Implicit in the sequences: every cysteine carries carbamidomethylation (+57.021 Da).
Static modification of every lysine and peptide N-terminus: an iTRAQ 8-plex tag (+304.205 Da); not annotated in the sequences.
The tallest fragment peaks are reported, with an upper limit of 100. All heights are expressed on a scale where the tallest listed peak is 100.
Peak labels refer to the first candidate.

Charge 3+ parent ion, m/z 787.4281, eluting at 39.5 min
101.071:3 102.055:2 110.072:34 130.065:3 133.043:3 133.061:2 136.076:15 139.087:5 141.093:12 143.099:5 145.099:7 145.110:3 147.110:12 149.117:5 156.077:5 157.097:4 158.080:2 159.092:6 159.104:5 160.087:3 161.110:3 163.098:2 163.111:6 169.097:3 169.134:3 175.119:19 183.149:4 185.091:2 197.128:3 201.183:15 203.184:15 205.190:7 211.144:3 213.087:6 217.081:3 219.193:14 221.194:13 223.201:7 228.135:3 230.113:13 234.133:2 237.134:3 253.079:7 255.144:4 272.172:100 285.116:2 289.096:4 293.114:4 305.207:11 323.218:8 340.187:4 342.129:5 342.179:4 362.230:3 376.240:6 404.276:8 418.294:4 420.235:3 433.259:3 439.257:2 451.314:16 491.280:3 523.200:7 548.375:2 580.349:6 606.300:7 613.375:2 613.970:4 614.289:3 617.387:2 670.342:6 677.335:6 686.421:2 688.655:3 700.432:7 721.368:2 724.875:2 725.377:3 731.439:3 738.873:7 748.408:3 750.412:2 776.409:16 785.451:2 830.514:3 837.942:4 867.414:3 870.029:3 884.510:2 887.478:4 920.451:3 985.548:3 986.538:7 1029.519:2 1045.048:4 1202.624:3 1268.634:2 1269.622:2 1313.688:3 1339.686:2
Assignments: imm(E) (102.055), imm(H) (110.072), y1 (175.119), y2-NH3 (255.144), y2 (272.172), b1 (362.230), b2 (491.280), b3 (606.300), b10(2+) (670.342), b4 (677.335), b11(2+) (738.873), b5 (776.409), y7 (785.451), b13(2+) (837.942), y8 (884.510), b14(2+) (887.478), b17(2+) (1045.048), b9 (1202.624), b10 (1339.686)
Best hit: GEDAVPETVHHVVVTVDPR
Chance of being right: 90%
Alternative assignments: none
Mods: only the fixed ones
Molecular formula: C96[13C]7H166N29[15N]O33
Theoretical neutral mass: 2359.2439 Da
Mass error: +7.9 ppm
Intensity explained: 36%
Protein's organism: Penaeus vannamei
Neutral mass: 2359.262 Da
Residues whose order the peaks leave open: P6-V9, T15-D17

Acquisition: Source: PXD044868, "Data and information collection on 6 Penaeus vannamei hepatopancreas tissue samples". Sampled organism(s): Penaeus vannamei. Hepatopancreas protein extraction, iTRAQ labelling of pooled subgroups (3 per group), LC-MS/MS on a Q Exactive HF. Experimental condition: material: hepatopancreas; treatment: white spot syndrome virus infection; time: 12 h post infection. Digestion was done with trypsin. Analysis was carried out on Q Exactive HF.